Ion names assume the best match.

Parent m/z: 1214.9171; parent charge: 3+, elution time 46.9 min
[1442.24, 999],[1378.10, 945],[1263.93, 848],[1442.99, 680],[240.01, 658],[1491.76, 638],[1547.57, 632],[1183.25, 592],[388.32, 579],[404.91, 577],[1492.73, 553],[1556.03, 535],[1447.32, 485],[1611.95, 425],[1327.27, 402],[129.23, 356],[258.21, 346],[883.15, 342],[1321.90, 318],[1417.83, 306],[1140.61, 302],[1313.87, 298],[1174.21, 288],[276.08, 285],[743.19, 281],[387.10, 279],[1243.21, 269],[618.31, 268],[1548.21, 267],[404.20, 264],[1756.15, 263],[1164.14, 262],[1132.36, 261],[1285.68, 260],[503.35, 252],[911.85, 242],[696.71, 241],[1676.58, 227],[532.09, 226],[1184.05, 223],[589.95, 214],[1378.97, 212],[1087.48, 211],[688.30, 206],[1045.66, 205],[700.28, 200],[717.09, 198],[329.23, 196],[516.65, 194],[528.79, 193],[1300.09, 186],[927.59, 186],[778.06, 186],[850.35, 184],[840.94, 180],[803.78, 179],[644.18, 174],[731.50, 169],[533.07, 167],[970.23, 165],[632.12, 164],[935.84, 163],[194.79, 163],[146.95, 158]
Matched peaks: 146.95 (y1) | 194.79 (y3++) | 240.01 (b2-H2O) | 258.21 (b2) | 387.10 (b3-H2O) | 388.32 (y3) | 404.91 (b3) | 503.35 (y4) | 618.31 (y5) | 644.18 (b5-NH3) | 731.50 (y6) | 743.19 (b6-NH3) | 970.23 (y19++) | 1045.66 (b18++) | 1087.48 (b19-NH3++ or b19-H2O++) | 1174.21 (b21-H2O++) | 1183.25 (b21++) | 1263.93 (y24++) | 1378.10 (y26++) | 1442.24 (y27++) | 1491.76 (y28++) | 1547.57 (b13) | 1556.03 (y29++)
Top hit: EQFQQVELDSNQTRPSTTTSSSASSTNIDDLKK, probability 99%
Elemental formula: C149H244N44O62; Calculated monoisotopic mass: 3641.7293 Da; Bonds covered: 16 of 32; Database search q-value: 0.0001; Observed mass: 3641.729 Da

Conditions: Derived from Xenopus laevis. Sample conditions: material: egg extract; extract: biotinylated H3.3 N-terminal tail peptide pull-down, streptavidin beads. Peptides were produced with trypsin as the protease. The fragmentation method was HCD, and the measurements were made on Orbitrap Fusion. Fragment tolerance: 0.5 m/z.